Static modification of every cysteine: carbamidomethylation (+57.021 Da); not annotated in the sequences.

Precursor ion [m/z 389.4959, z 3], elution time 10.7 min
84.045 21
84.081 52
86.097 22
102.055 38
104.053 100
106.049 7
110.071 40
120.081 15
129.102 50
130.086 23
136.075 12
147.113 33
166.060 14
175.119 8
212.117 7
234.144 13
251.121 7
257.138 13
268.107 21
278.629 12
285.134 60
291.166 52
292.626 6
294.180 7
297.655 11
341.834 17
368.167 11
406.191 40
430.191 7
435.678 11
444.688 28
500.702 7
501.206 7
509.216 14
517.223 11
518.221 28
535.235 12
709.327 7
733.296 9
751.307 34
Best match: MFHSEEN[+0.9840]GSK
Est. probability: 99%
Calculated monoisotopic mass: 1165.4710 Da | Mass error: -4.4 ppm | Matched intensity: 80% | Protein's organism: Homo sapiens
Peak assignments: 104.053 (immonium M); 285.134 (int. FH); 84.081 (immonium K-NH3); 291.166 (y3); 129.102 (y1-H2O); 406.191 (y4); 110.071 (immonium H); 102.055 (immonium E); 751.307 (y7); 147.113 (y1); 518.221 (y9++); 444.688 (y8++); 130.086 (y1-NH3); 84.045 (immonium E-H2O); 120.081 (immonium F); 509.216 (y9-H2O++); 234.144 (y2); 257.138 (int. FH-CO); 535.235 (y5); 435.678 (y8-H2O++); 517.223 (y5-H2O); 733.296 (y7-H2O); 501.206 (int. FHSE); 251.121 (a2)

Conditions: Species: Homo sapiens. Fragmentation mode: HCD.